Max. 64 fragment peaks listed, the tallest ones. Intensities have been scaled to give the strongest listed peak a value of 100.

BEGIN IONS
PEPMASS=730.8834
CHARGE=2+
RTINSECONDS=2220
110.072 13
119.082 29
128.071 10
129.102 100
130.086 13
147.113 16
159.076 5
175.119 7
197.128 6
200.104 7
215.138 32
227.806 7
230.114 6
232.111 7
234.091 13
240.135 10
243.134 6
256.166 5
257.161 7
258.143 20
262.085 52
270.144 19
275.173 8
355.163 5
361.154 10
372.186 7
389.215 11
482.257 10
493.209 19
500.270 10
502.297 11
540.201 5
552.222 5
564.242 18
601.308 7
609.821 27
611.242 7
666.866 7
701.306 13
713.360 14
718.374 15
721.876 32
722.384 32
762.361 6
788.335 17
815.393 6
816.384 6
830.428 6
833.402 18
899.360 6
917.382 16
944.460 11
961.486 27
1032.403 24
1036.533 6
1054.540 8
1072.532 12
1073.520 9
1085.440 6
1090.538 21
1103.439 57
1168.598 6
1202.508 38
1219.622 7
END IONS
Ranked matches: {"EIKEKDSELNQK": "99%"}
Molecular formula: C61H105N17O24; Precursor mass error: +0.3 ppm; Matched intensity: 49%; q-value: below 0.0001; From protein: Structural maintenance of chromosomes protein 1A (Smc1a, Q9CU62); Taxon: Mus musculus
What each peak is: y1 +K 147.113 | y2 +Q 275.173 | y3 +N 389.215 | y4 +L 502.297 | y6 +SE 718.374 | y7 +D 833.402 | y8 +K 961.486 | y9 +E 1090.538 | y10²⁺ +K 609.821 | b2 +EI 243.134 | b4 +KE 500.270 | b7 +KDS 830.428 | y1-H2O 129.102 | y1-NH3 130.086 | y2-H2O 257.161 | y2-NH3 258.143 | y3-NH3 372.186 | y7-H2O 815.393 | y7-NH3 816.384 | y8-NH3 944.460 | y9-NH3 1073.520 | y10-NH3²⁺ 601.308 | b4-H2O 482.257 | b9-H2O 1054.540 | b10-H2O 1168.598 | a2 215.138 | precursor-H2O²⁺ 721.876 | precursor-H2O²⁺ M+1 722.384

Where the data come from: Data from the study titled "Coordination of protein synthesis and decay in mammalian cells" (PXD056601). In terms of species, the sample is from Mus musculus. Digested with trypsin. How were the spectra acquired? On Orbitrap Exploris 480, using HCD.